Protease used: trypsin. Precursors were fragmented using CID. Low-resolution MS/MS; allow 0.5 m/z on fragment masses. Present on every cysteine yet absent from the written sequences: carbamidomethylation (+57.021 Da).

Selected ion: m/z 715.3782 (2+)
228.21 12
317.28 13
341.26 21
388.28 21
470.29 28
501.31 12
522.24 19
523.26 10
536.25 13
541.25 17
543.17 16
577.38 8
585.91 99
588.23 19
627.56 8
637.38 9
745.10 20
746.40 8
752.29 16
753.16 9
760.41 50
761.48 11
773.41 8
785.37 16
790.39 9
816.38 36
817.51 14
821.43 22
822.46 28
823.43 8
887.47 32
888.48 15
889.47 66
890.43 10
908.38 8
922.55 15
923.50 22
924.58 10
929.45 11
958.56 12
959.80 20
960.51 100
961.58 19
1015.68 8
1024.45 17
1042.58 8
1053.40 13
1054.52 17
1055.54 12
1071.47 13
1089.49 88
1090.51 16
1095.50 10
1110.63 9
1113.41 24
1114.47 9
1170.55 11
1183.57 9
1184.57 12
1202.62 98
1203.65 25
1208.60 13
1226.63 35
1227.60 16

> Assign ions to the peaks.
mz,ion
317.28,y3 +LGK
388.28,y4 +A
501.31,y5 +I
588.23,y6 +S
760.41,y8 +DG
889.47,y9 +E
960.51,y10 +A
1089.49,y11 +E
1202.62,y12 +L
228.21,b2 +NI
341.26,b3 +L
470.29,b4 +E
541.25,b5 +A
785.37,b7 +ED
929.45,b9 +GS
1042.58,b10 +I
1113.41,b11 +A
1226.63,b12 +L
1184.57,y12-H2O
1024.45,b10-H2O
1095.50,b11-H2O
1208.60,b12-H2O
761.48,y8 M+1
890.43,y9 M+1
961.58,y10 M+1
1090.51,y11 M+1
1114.47,b11 M+1
1203.65,y12 M+1
1227.60,b12 M+1

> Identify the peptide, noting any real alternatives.
NILEAEDGSIALGK - very strong

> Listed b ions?
b2, b3, b4, b5, b7, b9, b10, b11 and b12.

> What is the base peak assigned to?
The ion y10 gives the peak at m/z 960.51; it corresponds to the last 10 residues (AEDGSIALGK), charge 1+.

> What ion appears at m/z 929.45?
The ion b9 gives the peak at m/z 929.45; it corresponds to the first 9 residues (NILEAEDGS), charge 1+.

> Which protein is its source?
Response regulator (B9G79_02310, A0A1Z3N4T7, Bdellovibrio bacteriovorus), residues 34 to 47.